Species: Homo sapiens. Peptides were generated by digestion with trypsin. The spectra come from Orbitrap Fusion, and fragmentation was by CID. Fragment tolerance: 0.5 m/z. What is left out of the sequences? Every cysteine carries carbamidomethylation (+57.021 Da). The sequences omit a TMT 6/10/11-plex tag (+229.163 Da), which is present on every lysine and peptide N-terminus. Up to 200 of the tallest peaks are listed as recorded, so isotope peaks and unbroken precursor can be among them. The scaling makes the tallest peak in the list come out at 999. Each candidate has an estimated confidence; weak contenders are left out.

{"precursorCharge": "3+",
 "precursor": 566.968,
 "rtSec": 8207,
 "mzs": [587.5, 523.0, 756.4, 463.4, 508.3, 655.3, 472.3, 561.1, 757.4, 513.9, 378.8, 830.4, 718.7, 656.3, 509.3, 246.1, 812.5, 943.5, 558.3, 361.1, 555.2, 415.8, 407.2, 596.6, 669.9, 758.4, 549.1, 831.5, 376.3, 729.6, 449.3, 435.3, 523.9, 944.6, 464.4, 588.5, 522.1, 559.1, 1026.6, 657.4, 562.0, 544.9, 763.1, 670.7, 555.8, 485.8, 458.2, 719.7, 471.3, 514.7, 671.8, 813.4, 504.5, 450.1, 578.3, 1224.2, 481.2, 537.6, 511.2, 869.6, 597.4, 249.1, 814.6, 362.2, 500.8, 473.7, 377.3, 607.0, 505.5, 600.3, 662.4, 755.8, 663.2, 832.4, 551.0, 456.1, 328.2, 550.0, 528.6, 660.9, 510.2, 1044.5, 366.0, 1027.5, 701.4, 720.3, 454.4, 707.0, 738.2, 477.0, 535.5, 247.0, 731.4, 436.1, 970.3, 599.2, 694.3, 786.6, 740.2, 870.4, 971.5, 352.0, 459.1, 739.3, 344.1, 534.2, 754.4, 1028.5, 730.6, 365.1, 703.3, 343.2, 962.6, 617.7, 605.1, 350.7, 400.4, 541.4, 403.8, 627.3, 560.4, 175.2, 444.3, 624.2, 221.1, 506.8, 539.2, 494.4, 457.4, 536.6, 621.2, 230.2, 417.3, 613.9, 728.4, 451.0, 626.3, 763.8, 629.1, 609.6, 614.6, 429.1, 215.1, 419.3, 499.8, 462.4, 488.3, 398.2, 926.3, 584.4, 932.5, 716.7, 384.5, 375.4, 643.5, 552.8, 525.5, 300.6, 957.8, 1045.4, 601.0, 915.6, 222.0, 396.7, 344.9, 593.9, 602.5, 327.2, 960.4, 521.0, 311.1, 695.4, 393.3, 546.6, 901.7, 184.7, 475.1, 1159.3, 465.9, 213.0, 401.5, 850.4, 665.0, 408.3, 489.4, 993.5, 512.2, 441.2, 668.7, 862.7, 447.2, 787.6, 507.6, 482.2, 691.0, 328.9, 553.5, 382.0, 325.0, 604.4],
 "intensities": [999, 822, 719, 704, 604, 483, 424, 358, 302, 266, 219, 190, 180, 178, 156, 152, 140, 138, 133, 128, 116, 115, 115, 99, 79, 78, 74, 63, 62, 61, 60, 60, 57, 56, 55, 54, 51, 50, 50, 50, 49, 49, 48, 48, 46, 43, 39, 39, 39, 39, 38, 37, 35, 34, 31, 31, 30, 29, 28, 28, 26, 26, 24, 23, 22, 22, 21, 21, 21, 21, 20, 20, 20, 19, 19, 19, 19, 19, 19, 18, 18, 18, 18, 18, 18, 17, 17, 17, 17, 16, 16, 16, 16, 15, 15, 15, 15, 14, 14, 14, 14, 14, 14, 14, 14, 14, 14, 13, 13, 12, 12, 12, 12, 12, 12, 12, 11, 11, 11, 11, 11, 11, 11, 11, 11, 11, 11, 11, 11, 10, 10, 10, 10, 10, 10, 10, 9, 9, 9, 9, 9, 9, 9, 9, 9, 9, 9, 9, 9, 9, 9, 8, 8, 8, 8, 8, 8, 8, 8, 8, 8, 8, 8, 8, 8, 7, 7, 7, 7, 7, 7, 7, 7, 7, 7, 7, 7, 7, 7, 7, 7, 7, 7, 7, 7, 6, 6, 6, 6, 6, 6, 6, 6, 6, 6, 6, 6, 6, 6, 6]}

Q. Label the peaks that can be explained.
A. 246.1 [y2]; 361.1 [y3]; 508.3 [y4]; 655.3 [y5]; 756.4 [y6]; 378.8 [y6++]; 869.6 [y7]; 435.3 [y7++]; 485.8 [y8++]; 471.3 [b2]; 600.3 [b3]; 830.4 [b5]; 415.8 [b5++]; 943.5 [b6]; 472.3 [b6++]; 523.0 [b7++]; 596.6 [b8++]; 763.1 [b11++]; 812.5 [b5-H2O]; 463.4 [b6-H2O++]; 513.9 [b7-H2O++]; 587.5 [b8-H2O++]; 561.1 [precursor-H2O+++]; 362.2 [y3 isotope]; 509.3 [y4 isotope]; 656.3 [y5 isotope]; 757.4 [y6 isotope]; 831.5 [b5 isotope]; 870.4 [y7 isotope]; 944.6 [b6 isotope]

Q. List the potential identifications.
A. LQEETITFFDAR (high, 99%)

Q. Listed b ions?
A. b2, b3, b5, b6, b7, b8 and b11.

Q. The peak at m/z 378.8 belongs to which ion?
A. Ion y6++ is the peak at m/z 378.8: the last 6 residues (TFFDAR), charge 2+.

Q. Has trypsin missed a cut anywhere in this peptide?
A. Missed sites: 0.